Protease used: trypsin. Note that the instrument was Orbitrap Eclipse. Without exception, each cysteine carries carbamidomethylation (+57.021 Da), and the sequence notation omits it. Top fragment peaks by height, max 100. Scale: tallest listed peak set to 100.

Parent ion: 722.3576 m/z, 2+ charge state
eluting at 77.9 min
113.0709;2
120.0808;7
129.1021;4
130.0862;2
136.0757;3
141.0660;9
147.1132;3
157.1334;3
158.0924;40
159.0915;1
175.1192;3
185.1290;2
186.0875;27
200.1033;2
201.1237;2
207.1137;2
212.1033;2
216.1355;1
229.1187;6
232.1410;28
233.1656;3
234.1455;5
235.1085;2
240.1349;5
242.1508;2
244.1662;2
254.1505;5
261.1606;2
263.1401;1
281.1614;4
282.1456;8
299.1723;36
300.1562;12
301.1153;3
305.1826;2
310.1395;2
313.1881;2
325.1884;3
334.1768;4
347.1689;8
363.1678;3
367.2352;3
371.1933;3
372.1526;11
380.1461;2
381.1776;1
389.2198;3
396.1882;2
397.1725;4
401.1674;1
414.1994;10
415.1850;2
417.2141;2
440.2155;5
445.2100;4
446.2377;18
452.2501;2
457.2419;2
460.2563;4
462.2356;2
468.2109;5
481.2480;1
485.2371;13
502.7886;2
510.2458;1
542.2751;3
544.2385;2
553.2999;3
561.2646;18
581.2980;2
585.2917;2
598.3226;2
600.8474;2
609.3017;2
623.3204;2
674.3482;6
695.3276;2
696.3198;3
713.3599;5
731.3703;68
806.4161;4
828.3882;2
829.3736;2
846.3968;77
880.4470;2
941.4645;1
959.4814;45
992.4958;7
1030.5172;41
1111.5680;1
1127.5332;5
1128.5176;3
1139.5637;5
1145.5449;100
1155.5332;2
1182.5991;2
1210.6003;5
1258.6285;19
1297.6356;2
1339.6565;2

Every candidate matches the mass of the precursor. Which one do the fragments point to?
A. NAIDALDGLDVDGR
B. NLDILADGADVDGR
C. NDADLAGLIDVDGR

NAIDALDGLDVDGR, option A. Totals of matched b and y ions: 17 for A, 5 for B and 7 for C.

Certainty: very high
Marked peaks:
  157.1334 internal AI-28
  158.0924 a2
  175.1192 y1
  185.1290 internal AI
  186.0875 b2
  201.1237 internal ID-28
  229.1187 internal ID
  232.1410 y2
  281.1614 b3-18
  282.1456 b3-17
  299.1723 b3
  300.1562 internal AID
  347.1689 y3
  371.1933 internal AIDA
  396.1882 b4-18
  397.1725 b4-17
  401.1674 internal DGLD
  414.1994 b4
  415.1850 y8-17^2
  446.2377 y4
  457.2419 a5
  468.2109 b5-17
  485.2371 b5
  544.2385 y5-17
  561.2646 y5
  581.2980 b6-17
  598.3226 b6
  674.3482 y6
  696.3198 b7-17
  731.3703 y7
  828.3882 y8-18
  829.3736 y8-17
  846.3968 y8
  941.4645 y9-18
  959.4814 y9
  1030.5172 y10
  1127.5332 y11-18
  1128.5176 y11-17
  1145.5449 y11
  1258.6285 y12